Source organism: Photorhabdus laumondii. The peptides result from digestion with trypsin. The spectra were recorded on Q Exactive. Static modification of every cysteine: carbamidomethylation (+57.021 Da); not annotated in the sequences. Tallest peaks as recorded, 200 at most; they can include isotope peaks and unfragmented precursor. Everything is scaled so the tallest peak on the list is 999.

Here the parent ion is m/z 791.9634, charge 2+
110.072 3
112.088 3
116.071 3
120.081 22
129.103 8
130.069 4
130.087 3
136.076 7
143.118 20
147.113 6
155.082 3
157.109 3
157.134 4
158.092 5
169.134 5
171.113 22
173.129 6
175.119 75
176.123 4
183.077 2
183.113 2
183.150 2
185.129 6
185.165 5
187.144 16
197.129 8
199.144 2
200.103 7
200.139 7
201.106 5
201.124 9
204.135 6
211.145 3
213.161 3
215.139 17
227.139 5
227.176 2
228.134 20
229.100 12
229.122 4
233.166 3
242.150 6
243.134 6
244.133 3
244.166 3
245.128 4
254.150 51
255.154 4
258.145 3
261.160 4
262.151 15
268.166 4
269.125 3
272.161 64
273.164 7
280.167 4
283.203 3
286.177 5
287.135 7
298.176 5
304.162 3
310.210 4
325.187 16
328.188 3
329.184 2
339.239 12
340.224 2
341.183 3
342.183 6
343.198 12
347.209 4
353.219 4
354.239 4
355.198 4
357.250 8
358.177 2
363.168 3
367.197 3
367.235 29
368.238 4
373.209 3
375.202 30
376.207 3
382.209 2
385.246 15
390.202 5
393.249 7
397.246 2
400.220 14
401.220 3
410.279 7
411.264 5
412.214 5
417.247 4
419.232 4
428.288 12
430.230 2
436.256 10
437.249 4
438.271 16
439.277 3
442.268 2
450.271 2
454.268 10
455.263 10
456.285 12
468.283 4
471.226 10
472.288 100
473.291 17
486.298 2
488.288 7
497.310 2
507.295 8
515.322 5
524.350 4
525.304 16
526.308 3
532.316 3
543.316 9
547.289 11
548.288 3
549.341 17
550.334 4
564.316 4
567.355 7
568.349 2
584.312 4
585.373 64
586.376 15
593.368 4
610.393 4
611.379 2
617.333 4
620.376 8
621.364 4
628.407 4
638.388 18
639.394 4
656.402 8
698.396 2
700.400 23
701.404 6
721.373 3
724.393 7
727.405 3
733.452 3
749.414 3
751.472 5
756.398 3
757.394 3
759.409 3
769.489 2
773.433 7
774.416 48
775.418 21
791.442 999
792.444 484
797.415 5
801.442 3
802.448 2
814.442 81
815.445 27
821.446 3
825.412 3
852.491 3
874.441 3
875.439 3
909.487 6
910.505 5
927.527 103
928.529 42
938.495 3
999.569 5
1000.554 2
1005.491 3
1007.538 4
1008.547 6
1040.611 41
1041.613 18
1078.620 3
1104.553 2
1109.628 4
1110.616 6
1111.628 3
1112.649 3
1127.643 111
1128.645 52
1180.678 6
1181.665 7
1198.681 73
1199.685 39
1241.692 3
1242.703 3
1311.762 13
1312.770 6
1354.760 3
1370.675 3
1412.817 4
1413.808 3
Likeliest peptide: GLTLASLLNDLPISR
Match probability: 99%
Other possibilities: -
Modified residues: none
Elemental formula: C70H123N19O22
Calculated mass: 1581.9090 Da
Error: +2.0 ppm
Explained intensity: 41%
Bond coverage: 12 of 14
Source protein: Penicillin-binding protein 1A (mrcA, A0A6L9JLH1)
Organism: Photorhabdus laumondii
Fragment matches: imm R-NH3 112.088, a2 143.118, y1-H2O 157.109, LA-CO internal 157.134, y1-NH3 158.092, b2 171.113, SL-CO internal 173.129, y1 175.119, y1 iso1 176.123, SL-H2O internal 183.113, LP-CO internal 183.150, LA internal 185.129, LT-CO internal 187.144, LT-H2O internal 197.129, LN-CO internal 200.139, SL internal 201.124, LP internal 211.145, LT internal 215.139, LL internal 227.176, LN internal 228.134, DL internal 229.122, a3 244.166, y2-NH3 245.128, b3-H2O 254.150, b3-H2O iso1 255.154, y2 262.151, TLA-H2O internal 268.166, b3 272.161, b3 iso1 273.164, PIS-H2O internal 280.167, TLA internal 286.177, PIS internal 298.176, a4 357.250, b4-H2O 367.235, b4-H2O iso1 368.238, TLAS internal 373.209, b4 385.246, LPIS internal 411.264, a5 428.288, b5-H2O 438.271, b5-H2O iso1 439.277, y4-NH3 455.263, b5 456.285, y4 472.288, y4 iso1 473.291, a6 515.322, b6-H2O 525.304, b6-H2O iso1 526.308, b6 543.316, y5-NH3 568.349, y5 585.373, y5 iso1 586.376, a7 628.407, b7-H2O 638.388, b7-H2O iso1 639.394, b7 656.402, y13-NH3++ 698.396, y6 700.400, y6 iso1 701.404, b8-H2O 751.472, b8 769.489, y7-NH3 797.415, y7 814.442, y7 iso1 815.445, y8-NH3 910.505, y8 927.527, y8 iso1 928.529, y9 1040.611, y9 iso1 1041.613, y10-H2O 1109.628, y10-NH3 1110.616, y10-NH3 iso1 1111.628, y10-NH3 iso2 1112.649, y10 1127.643, y10 iso1 1128.645, y11-H2O 1180.678, y11-H2O iso1 1181.665, y11 1198.681, y11 iso1 1199.685, y12 1311.762, y12 iso1 1312.770, y13 1412.817, y13 iso1 1413.808